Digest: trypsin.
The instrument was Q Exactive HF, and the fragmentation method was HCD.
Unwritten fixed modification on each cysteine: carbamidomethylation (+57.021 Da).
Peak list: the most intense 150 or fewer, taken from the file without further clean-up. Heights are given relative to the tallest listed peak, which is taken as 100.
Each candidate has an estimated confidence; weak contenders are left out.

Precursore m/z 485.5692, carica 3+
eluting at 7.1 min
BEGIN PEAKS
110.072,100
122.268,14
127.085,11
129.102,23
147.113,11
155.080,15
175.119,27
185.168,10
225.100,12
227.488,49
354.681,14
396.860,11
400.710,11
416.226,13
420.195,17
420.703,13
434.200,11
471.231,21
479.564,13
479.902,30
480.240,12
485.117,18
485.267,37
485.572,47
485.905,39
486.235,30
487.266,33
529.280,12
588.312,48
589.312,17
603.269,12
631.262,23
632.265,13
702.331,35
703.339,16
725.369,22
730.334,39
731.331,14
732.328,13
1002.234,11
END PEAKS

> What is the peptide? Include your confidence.
1) RGEQCVHTASGPR - 0.99

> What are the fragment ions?
175.119 y1, 416.226 y4, 487.266 y5, 588.312 y6, 725.369 y7, 471.231 b4, 631.262 b5, 730.334 b6, 434.200 b7(2+), 354.681 y7-NH3(2+), 603.269 a5, 479.564 parent-H2O(3+), 485.572 parent(3+), 155.080 int(GP), 110.072 imm. H, 485.905 parent(3+) iso1, 486.235 parent(3+) iso2, 589.312 y6 iso1, 632.265 b5 iso1, 731.331 b6 iso1, 732.328 b6 iso2